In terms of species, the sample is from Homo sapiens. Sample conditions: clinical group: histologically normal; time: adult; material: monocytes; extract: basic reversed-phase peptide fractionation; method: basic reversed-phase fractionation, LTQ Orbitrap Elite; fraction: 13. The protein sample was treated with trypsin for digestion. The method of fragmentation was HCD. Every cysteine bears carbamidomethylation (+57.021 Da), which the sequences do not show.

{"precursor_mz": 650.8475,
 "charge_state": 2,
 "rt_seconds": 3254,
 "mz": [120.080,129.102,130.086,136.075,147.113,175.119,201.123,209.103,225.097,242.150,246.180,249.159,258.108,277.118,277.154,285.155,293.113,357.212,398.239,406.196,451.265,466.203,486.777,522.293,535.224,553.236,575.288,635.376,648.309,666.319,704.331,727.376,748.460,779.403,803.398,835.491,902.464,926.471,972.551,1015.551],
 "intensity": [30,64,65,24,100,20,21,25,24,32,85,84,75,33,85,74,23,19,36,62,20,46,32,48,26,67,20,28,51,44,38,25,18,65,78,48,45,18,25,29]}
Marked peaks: y1 (147.113), y2 (246.180), y4 (522.293), y5 (635.376), y6 (748.460), y7 (835.491), y8 (972.551), y8++ (486.777), b2 (258.108), b4 (466.203), b5 (553.236), b6 (666.319), b7 (779.403), b8 (926.471), y1-H2O (129.102), y1-NH3 (130.086), y3-H2O (357.212), b5-H2O (535.224), b6-H2O (648.309), internal SI (201.123), internal AH (209.103), internal HS (225.097), internal FE (277.118), internal HSII (451.265), F immonium (120.080)
Best candidate: [+43.0058]-DVAHSIIFEVK
Conf.: 0.99
Modifications: carbamylation on the N-terminus | Molecular formula: C59H93N15O18 | Theoretical neutral mass: 1299.6823 Da | Mass error: -1.4 ppm | Matched intensity: 61% | Cleavages seen: 9 of 10 | Species: Homo sapiens | Neutral mass: 1299.680 Da | Residues the ladder does not order: D1-V2